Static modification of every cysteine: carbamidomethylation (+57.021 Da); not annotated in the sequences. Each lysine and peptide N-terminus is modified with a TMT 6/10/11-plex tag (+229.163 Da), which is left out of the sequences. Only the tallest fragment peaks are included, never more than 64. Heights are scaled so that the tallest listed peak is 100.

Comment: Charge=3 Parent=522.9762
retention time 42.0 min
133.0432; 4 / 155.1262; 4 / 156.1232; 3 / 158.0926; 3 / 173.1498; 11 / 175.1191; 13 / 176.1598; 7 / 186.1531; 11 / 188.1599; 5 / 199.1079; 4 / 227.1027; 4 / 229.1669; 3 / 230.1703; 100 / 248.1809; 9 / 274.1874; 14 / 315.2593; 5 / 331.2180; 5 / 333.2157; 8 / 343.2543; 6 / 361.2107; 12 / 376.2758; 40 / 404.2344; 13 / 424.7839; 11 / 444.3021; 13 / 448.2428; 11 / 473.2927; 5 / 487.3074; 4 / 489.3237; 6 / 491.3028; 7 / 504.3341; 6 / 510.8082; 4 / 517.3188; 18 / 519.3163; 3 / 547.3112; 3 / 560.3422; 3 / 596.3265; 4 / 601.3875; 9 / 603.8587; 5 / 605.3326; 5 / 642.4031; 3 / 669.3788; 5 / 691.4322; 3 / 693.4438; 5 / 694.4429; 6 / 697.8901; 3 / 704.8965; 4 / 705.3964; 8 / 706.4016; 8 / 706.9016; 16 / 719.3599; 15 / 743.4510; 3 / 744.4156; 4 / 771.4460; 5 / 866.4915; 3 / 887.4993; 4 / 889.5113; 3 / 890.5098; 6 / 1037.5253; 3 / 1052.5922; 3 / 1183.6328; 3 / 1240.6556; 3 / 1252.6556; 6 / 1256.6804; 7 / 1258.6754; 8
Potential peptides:
1. MSVGDKDK 99%
Modifications: only the fixed ones
Monoisotopic mass: 1565.9056 Da
Precursor mass error: +0.8 ppm
Bonds covered: 6 of 7
Protein: Quinone oxidoreductase (Cryz, P47199)
Taxon: Mus musculus
Observed mass: 1565.907 Da
Residues the ladder does not order: G4-D5
Peak labels:
133.0432; 4 = ? / 155.1262; 4 = ? / 156.1232; 3 = ? / 158.0926; 3 = ? / 173.1498; 11 = ? / 175.1191; 13 = ? / 176.1598; 7 = ? / 186.1531; 11 = ? / 188.1599; 5 = ? / 199.1079; 4 = ? / 227.1027; 4 = ? / 229.1669; 3 = ? / 230.1703; 100 = tag ion / 248.1809; 9 = ? / 274.1874; 14 = ? / 315.2593; 5 = ? / 331.2180; 5 = ? / 333.2157; 8 = a1 / 343.2543; 6 = ? / 361.2107; 12 = b1 / 376.2758; 40 = y1 / 404.2344; 13 = ? / 424.7839; 11 = y3^2+ / 444.3021; 13 = ? / 448.2428; 11 = b2 / 473.2927; 5 = y2-H2O / 487.3074; 4 = ? / 489.3237; 6 = ? / 491.3028; 7 = y2 / 504.3341; 6 = ? / 510.8082; 4 = y5^2+ / 517.3188; 18 = ? / 519.3163; 3 = a3 / 547.3112; 3 = b3 / 560.3422; 3 = y6^2+ / 596.3265; 4 = b7^2+ / 601.3875; 9 = ? / 603.8587; 5 = y7^2+ / 605.3326; 5 = ? / 642.4031; 3 = ? / 669.3788; 5 = ? / 691.4322; 3 = ? / 693.4438; 5 = ? / 694.4429; 6 = ? / 697.8901; 3 = ? / 704.8965; 4 = ? / 705.3964; 8 = ? / 706.4016; 8 = ? / 706.9016; 16 = ? / 719.3599; 15 = b5 / 743.4510; 3 = ? / 744.4156; 4 = ? / 771.4460; 5 = ? / 866.4915; 3 = ? / 887.4993; 4 = ? / 889.5113; 3 = ? / 890.5098; 6 = ? / 1037.5253; 3 = ? / 1052.5922; 3 = ? / 1183.6328; 3 = ? / 1240.6556; 3 = ? / 1252.6556; 6 = ? / 1256.6804; 7 = ? / 1258.6754; 8 = ?

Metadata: The sample was prepared from Mus musculus. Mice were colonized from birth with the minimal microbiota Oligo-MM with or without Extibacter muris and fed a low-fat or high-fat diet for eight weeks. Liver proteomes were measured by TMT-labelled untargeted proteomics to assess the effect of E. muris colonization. Proteins were subjected to digestion with trypsin. The measurements were made on Q Exactive HF.